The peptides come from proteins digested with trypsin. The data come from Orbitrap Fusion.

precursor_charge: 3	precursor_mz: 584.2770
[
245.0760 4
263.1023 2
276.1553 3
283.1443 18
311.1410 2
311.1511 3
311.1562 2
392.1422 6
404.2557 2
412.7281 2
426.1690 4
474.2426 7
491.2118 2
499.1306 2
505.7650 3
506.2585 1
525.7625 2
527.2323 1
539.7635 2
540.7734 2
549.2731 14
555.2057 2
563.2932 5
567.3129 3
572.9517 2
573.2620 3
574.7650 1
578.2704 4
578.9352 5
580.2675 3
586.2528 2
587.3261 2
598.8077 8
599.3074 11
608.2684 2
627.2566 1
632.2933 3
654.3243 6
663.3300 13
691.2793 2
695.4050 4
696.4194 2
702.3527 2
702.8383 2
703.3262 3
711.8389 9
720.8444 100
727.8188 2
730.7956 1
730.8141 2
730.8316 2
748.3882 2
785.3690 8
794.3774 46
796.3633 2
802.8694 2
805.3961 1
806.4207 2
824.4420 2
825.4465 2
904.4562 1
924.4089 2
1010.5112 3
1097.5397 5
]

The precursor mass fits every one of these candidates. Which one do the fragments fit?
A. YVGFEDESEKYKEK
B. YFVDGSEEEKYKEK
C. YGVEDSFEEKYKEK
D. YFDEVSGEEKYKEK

(D)

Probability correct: 99%
What each peak is:
  720.8444 y12²⁺
  794.3774 y13²⁺
  283.1443 a2
  549.2731 y9²⁺
  663.3300 y11²⁺
  599.3074 y10²⁺ 13C
  711.8389 y12-H2O²⁺
  598.8077 y10²⁺
  785.3690 y13-H2O²⁺
  392.1422 internal FDE
  654.3243 y11-H2O²⁺
  1097.5397 y9
  578.2704 precursor-H2O³⁺
  426.1690 b3
  245.0760 internal DE
  695.4050 y5
  1010.5112 y8
  276.1553 y2
  567.3129 y4
  505.7650 y8²⁺
  263.1023 internal FD
  404.2557 y3
  802.8694 b13²⁺
  311.1410 b2
  825.4465 y6 13C
  824.4420 y6
  555.2057 b4
  412.7281 y6²⁺
  491.2118 internal FDEV